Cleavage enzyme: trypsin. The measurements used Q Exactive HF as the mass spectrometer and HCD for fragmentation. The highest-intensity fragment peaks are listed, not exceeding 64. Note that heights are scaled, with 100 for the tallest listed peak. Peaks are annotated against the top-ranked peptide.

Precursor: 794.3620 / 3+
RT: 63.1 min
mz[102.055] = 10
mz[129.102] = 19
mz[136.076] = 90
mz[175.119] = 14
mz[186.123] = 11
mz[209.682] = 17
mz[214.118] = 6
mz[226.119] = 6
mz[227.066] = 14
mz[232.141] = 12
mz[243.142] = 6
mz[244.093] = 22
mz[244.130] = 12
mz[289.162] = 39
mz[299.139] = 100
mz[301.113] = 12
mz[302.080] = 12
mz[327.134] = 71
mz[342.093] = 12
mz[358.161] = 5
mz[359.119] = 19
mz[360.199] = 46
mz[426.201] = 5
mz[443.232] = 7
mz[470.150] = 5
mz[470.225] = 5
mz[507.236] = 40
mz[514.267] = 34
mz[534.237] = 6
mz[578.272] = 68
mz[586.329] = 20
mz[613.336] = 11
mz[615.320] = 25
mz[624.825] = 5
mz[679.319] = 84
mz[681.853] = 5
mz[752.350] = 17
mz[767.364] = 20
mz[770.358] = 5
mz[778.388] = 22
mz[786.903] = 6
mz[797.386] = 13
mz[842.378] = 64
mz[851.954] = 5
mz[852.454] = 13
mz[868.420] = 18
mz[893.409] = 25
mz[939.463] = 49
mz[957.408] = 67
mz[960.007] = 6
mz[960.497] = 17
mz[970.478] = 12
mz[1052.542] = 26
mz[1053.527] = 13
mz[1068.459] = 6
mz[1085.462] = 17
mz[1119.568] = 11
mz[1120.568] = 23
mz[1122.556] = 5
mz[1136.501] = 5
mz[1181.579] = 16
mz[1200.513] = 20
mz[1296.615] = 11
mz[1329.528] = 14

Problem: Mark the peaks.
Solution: 102.055 (imm(E)) | 136.076 (imm(Y)) | 175.119 (y1) | 186.123 (int(KG)) | 214.118 (int(AAA)) | 232.141 (y2) | 244.093 (int(DQ)) | 244.130 (int(DK)) | 289.162 (y3) | 299.139 (a2) | 327.134 (b2) | 358.161 (int(LED)) | 359.119 (int(DQD)) | 360.199 (y4) | 426.201 (b3) | 470.225 (b9^2) | 507.236 (y5) | 534.237 (y10-H2O^2) | 578.272 (y6) | 615.320 (y7-CH4SO) | 679.319 (y7) | 770.358 (b14^2) | 778.388 (y8-CH4SO) | 797.386 (b7) | 842.378 (y8) | 868.420 (b8) | 893.409 (b16-H2O^2) | 939.463 (b9) | 957.408 (y9) | 1052.542 (b10) | 1068.459 (y10-NH3) | 1085.462 (y10) | 1136.501 (y11-CH4SO) | 1181.579 (b11) | 1200.513 (y11) | 1296.615 (b12) | 1329.528 (y12)

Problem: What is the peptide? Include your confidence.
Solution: YYVDKGAAALEDQDYTAM[+15.9949]AGGR, almost certain

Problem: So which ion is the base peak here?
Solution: Ion: a2. m/z: 299.139. Corresponds to the first 2 residues (YY), charge 1+, minus CO.